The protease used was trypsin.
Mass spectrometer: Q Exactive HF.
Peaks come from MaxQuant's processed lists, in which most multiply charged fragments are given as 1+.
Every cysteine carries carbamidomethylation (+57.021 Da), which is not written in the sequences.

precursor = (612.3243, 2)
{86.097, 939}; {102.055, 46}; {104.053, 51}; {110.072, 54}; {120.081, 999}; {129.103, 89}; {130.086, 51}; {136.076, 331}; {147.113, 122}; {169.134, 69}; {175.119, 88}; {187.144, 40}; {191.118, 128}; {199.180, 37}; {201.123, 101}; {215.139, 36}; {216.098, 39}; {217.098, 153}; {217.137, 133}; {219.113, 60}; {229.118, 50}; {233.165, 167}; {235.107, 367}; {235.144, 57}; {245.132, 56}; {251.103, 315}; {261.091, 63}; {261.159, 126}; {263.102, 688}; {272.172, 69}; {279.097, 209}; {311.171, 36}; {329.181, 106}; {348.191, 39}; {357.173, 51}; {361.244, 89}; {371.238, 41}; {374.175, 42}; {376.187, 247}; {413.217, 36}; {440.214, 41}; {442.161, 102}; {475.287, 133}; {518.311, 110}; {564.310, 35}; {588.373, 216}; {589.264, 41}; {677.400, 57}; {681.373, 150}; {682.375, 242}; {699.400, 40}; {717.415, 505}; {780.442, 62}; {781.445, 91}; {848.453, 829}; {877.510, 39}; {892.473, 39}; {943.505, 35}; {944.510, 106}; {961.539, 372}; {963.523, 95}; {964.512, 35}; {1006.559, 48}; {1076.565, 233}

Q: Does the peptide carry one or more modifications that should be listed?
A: No modifications to list.

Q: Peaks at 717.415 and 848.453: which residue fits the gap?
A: Peak-to-peak difference 131.038; matches methionine (M), residue mass 131.040.

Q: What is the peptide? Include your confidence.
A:
1. FDIMELNTIK, 0.90

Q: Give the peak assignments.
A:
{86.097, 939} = immonium L/I; {102.055, 46} = immonium E; {104.053, 51} = immonium M; {110.072, 54} = ?; {120.081, 999} = immonium F; {129.103, 89} = y1-H2O+; {130.086, 51} = y1-NH3+; {136.076, 331} = ?; {147.113, 122} = y1+; {169.134, 69} = ?; {175.119, 88} = ?; {187.144, 40} = int. TI-CO; {191.118, 128} = ?; {199.180, 37} = ?; {201.123, 101} = int. DI-CO; {215.139, 36} = int. TI; {216.098, 39} = int. NT; {217.098, 153} = ?; {217.137, 133} = int. IM-CO; {219.113, 60} = ?; {229.118, 50} = int. DI; {233.165, 167} = ?; {235.107, 367} = a2+; {235.144, 57} = ?; {245.132, 56} = int. IM; {251.103, 315} = ?; {261.091, 63} = int. ME; {261.159, 126} = ?; {263.102, 688} = b2+; {272.172, 69} = ?; {279.097, 209} = ?; {311.171, 36} = int. LNT-H2O; {329.181, 106} = int. LNT; {348.191, 39} = a3+; {357.173, 51} = ?; {361.244, 89} = y3+; {371.238, 41} = ?; {374.175, 42} = int. IME; {376.187, 247} = b3+; {413.217, 36} = ?; {440.214, 41} = ?; {442.161, 102} = ?; {475.287, 133} = y4+; {518.311, 110} = ?; {564.310, 35} = ?; {588.373, 216} = y5+; {589.264, 41} = ?; {677.400, 57} = ?; {681.373, 150} = ?; {682.375, 242} = ?; {699.400, 40} = y6-H2O+; {717.415, 505} = y6+; {780.442, 62} = ?; {781.445, 91} = ?; {848.453, 829} = y7+; {877.510, 39} = ?; {892.473, 39} = ?; {943.505, 35} = ?; {944.510, 106} = y8-NH3+; {961.539, 372} = y8+; {963.523, 95} = ?; {964.512, 35} = ?; {1006.559, 48} = ?; {1076.565, 233} = y9+

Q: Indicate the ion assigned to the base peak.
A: m/z 120.081 is labelled immonium F, which refers to the immonium ion of phenylalanine.

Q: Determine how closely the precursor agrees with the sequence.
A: +5.9 ppm, based on a calculated m/z of 612.3207.

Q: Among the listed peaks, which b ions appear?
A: b2 and b3.

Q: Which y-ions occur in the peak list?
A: y1, y3, y4, y5, y6, y7, y8 and y9.